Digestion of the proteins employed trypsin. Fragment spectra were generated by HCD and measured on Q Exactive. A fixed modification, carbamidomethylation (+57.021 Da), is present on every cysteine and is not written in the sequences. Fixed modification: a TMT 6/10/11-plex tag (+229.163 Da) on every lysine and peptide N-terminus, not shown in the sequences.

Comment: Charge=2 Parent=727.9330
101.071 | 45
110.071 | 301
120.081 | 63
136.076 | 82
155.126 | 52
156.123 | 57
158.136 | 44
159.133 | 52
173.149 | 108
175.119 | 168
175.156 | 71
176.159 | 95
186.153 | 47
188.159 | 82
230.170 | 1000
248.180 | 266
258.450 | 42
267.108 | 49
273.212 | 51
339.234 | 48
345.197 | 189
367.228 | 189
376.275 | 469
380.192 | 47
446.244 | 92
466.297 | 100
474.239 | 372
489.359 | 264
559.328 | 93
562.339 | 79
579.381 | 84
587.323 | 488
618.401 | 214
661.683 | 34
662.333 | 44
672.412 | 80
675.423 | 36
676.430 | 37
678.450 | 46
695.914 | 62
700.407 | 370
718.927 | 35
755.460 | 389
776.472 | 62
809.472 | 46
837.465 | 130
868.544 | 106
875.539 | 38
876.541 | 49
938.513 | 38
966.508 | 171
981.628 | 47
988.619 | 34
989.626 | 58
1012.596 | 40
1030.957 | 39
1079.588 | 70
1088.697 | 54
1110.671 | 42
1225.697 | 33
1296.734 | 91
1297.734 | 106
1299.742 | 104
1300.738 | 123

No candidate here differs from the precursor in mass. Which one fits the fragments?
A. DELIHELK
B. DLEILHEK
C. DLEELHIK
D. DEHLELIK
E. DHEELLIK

The answer is A. The number of matched b and y ions is 14 for A, 8 for B, 8 for C, 8 for D and 6 for E.

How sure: 0.99
Annotation: 110.071 is H immonium, 230.170 is cleaved tag, 267.108 is internal-HE, 345.197 is b1, 376.275 is y1, 380.192 is internal-IHE, 446.244 is a2, 474.239 is b2, 489.359 is y2, 559.328 is a3, 587.323 is b3, 618.401 is y3, 672.412 is a4, 700.407 is b4, 718.927 is precursor-H2O++, 755.460 is y4, 809.472 is a5, 837.465 is b5, 868.544 is y5, 938.513 is a6, 966.508 is b6, 981.628 is y6, 1079.588 is b7, 1110.671 is y7
Likely interfering peptide: HVLVTLGEK/2 at m/z 727.46, with 466.297 is b2, 562.339 is y3, 579.381 is b3, 675.423 is y4, 678.450 is b4, 776.472 is y5, 875.539 is y6, 988.619 is y7